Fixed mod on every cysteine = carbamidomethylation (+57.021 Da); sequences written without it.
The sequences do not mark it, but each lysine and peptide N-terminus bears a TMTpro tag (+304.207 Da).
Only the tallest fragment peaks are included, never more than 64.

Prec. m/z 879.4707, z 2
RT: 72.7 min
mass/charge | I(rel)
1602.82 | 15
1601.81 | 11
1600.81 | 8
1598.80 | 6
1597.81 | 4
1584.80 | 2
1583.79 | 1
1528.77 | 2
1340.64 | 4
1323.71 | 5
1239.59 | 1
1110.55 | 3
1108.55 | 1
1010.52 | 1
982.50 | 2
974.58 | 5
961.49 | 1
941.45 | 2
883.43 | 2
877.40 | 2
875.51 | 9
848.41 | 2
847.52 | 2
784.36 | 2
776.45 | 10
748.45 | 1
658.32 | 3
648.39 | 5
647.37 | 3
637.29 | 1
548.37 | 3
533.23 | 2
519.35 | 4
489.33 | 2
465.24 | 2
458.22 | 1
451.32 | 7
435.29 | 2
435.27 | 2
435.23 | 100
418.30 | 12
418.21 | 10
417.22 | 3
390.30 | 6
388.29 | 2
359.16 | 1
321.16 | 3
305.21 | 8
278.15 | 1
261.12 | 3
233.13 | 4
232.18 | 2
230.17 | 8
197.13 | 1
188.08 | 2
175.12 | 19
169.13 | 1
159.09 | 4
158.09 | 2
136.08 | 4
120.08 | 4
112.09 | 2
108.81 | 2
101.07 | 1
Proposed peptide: LTEQVVFSDPYR
P(correct): 0.99
Runners-up: none
Mass error: -3.0 ppm | Explained intensity: 69% | Bond coverage: 9 of 11 | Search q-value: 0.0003 | Source protein: Methylthioribose kinase (MTK, Q9C6D2) | Protein positions: 180-191 | Species: Arabidopsis thaliana | Observed mass: 1756.927 Da | Order not shown by the fragments: S8-D9, P10-Y11
Assignments: 101.07 = Q immonium; 112.09 = R-NH3 immonium; 120.08 = F immonium; 136.08 = Y immonium; 158.09 = y1-NH3; 175.12 = y1; 233.13 = int(PY-CO); 261.12 = int(PY); 305.21 = cleaved tag; 321.16 = y2-NH3; 359.16 = int(TEQ); 390.30 = a1; 417.22 = y3-H2O; 418.21 = y3-NH3; 418.30 = b1; 435.23 = y3; 458.22 = int(TEQV); 519.35 = b2; 533.23 = y4-NH3; 637.29 = y5; 648.39 = b3; 748.45 = a4; 776.45 = b4; 784.36 = y6; 847.52 = a5; 875.51 = b5; 883.43 = y7; 974.58 = b6; 982.50 = y8; 1110.55 = y9; 1239.59 = y10; 1323.71 = b9; 1340.64 = y11

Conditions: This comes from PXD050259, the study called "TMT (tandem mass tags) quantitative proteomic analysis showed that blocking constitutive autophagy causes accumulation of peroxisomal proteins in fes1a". The sample originates from Arabidopsis thaliana. The sample: material: seedlings; medium: MS solid medium. Digestion of the proteins employed trypsin. Spectra from Q Exactive HF, fragmentation method HCD.